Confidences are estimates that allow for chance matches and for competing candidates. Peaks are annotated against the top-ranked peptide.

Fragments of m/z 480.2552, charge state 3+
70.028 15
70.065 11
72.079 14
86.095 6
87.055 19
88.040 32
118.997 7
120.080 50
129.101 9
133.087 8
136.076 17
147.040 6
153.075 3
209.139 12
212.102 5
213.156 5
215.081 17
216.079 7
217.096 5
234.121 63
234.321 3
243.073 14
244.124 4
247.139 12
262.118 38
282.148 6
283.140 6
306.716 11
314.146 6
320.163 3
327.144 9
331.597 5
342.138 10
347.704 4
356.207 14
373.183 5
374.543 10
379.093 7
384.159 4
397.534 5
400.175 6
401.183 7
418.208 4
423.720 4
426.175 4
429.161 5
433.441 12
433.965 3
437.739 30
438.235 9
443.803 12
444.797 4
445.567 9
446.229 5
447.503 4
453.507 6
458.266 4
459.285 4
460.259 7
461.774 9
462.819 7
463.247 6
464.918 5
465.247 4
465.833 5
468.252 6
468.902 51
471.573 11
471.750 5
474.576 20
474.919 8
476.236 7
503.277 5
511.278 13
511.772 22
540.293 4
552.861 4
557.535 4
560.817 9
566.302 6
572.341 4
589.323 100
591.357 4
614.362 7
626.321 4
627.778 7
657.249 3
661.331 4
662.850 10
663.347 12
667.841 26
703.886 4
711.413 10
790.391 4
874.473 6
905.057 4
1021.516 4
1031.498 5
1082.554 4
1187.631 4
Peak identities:
589.323 y10++
234.121 a2
120.080 imm(F)
262.118 b2
437.739 y7++
474.576 precursor-NH3+++
87.055 a1
136.076 imm(Y)
72.079 imm(V)
356.207 y6++
511.278 y8++
663.347 y11++ M+1
70.065 imm(P)
711.413 y6
662.850 y11++
129.101 y1-H2O
560.817 y9++
614.362 y5
401.183 b4-NH3
874.473 y7
468.252 int. PNKQ
212.102 int. PN
347.704 y6-NH3++
418.208 b4
Rank 1: NFGVFYPNKQPK (prob. 99%)
Modified residues: none | Elemental formula: C69H99N17O17 | Calculated monoisotopic mass: 1437.7405 Da | Share of listed intensity explained: 45% | Backbone bonds with an ion: 7 of 11 | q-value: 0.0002 | Residues the ladder does not order: N8-K12

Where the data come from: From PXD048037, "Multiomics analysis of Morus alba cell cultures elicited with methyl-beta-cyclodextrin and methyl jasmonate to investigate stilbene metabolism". The analysed material came from Morus alba. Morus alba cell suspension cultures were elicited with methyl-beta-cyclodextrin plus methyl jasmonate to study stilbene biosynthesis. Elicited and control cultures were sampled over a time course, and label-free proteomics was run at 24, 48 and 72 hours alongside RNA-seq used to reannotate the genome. Experimental condition: material: suspension culture cells; extract: total protein, phenol extraction, tryptic digest; time: 48 h. The proteins had been digested by trypsin. Peptides were fragmented with CID and the spectra were recorded on 6550 iFunnel Q-TOF LC/MS.